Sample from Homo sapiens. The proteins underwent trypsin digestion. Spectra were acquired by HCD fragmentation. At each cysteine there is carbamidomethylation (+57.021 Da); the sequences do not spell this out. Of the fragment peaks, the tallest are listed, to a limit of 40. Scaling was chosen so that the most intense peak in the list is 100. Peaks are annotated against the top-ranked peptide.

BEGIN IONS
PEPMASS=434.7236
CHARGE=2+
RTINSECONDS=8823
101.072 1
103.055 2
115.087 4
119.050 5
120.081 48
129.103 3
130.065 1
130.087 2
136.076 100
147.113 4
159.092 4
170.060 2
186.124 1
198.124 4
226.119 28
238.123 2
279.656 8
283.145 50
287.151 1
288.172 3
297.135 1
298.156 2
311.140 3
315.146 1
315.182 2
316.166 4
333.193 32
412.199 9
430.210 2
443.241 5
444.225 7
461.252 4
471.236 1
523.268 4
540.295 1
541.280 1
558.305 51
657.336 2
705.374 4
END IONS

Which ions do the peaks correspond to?
147.113 → y1
333.193 → y2
461.252 → y3
558.305 → y4
279.656 → y4++
705.374 → y5
311.140 → b2
129.103 → y1-H2O
130.087 → y1-NH3
315.182 → y2-H2O
316.166 → y2-NH3
443.241 → y3-H2O
444.225 → y3-NH3
540.295 → y4-H2O
541.280 → y4-NH3
283.145 → a2
198.124 → internal PQ-CO
226.119 → internal PQ
287.151 → internal QW-CO
315.146 → internal QW
412.199 → internal PQW
101.072 → immonium Q
120.081 → immonium F
136.076 → immonium Y
159.092 → immonium W

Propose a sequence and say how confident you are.
YFPQWK
Confidence: 0.99
Could also be: none in contention

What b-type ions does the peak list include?
b2.

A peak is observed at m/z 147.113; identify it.
m/z 147.113 corresponds to y1, i.e. the last residue (K), charge 1+.

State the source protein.
Pepsin A-3 (PGA3, P0DJD8), residues 53 to 58.